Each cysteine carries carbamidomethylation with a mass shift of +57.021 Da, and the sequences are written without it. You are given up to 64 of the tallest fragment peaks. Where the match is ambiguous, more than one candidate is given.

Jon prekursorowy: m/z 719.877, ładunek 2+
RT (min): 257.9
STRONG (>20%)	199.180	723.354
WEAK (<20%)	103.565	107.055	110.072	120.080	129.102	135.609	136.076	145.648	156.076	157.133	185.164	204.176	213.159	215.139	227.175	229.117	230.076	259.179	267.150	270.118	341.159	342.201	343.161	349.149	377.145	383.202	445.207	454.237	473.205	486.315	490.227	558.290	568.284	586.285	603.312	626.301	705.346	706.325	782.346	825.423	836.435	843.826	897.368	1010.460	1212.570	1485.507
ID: LLDNFIPGWLNH
Match probability: 0.99
Mods: none
Share of listed intensity explained: 77%
Bond coverage: 8 of 11
Species: Homo sapiens
Measured neutral mass: 1437.739 Da
Matched peaks: imm. H (110.072) | imm. F (120.080) | y1 (156.076) | a2 (199.180) | b2 (227.175) | int(LD) (229.117) | int(DN) (230.076) | y2 (270.118) | int(PGW) (341.159) | b3 (342.201) | int(LDN) (343.161) | int(DNF) (377.145) | y3 (383.202) | int(LDNF) (490.227) | int(PGWLN) (568.284) | b5-NH3 (586.285) | b5 (603.312) | y5 (626.301) | y6-NH3 (706.325) | y6 (723.354) | y7 (836.435) | y10 (1212.570)

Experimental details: Derived from Homo sapiens. The sample: fraction: 03. Method used for fragmentation: HCD.